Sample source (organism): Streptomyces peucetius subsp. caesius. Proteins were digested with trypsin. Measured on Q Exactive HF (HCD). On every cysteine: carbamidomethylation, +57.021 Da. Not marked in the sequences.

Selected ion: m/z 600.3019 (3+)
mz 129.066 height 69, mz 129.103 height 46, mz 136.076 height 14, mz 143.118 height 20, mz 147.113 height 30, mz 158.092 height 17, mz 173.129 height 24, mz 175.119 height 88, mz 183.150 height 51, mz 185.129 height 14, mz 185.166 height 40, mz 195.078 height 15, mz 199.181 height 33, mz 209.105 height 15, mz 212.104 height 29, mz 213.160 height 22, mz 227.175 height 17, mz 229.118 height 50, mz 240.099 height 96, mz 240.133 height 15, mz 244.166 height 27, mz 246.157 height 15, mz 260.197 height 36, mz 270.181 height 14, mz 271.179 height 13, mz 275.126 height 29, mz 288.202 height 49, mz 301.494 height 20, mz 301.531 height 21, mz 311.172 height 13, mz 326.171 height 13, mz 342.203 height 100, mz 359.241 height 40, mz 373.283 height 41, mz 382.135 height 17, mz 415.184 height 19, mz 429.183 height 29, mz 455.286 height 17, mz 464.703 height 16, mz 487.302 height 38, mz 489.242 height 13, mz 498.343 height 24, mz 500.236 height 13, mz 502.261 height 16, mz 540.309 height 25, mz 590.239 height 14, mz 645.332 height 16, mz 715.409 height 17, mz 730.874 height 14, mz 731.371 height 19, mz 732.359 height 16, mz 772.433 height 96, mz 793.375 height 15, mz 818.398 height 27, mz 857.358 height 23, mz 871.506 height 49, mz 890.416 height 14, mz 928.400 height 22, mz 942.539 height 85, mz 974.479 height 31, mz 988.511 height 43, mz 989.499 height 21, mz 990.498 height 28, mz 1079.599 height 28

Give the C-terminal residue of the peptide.
Arginine, symbol R.

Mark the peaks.
240.099 -> b2 | 772.433 -> y7 | 175.119 -> y1 | 942.539 -> y9 | 229.118 -> internal DL | 288.202 -> y2 | 871.506 -> y8 | 359.241 -> y3 | 487.302 -> y4 | 429.183 -> b7(2+) | 275.126 -> internal HH | 212.104 -> a2 | 1079.599 -> y10 | 540.309 -> y10(2+) | 857.358 -> b7 | 928.400 -> b8 | 731.371 -> y13(2+) isotope | 715.409 -> y6 | 382.135 -> internal DEH | 158.092 -> y1-NH3 | 464.703 -> b8(2+) | 209.105 -> internal HA | 730.874 -> y13(2+) | 185.129 -> internal AL | 271.179 -> y2-NH3 | 311.172 -> a3

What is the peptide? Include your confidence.
(pyro)-QQVDEHHAVGDLQALR (confident)

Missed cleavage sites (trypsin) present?
It has none.

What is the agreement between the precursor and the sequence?
Theory gives m/z 600.2992; the error is then +4.5 ppm.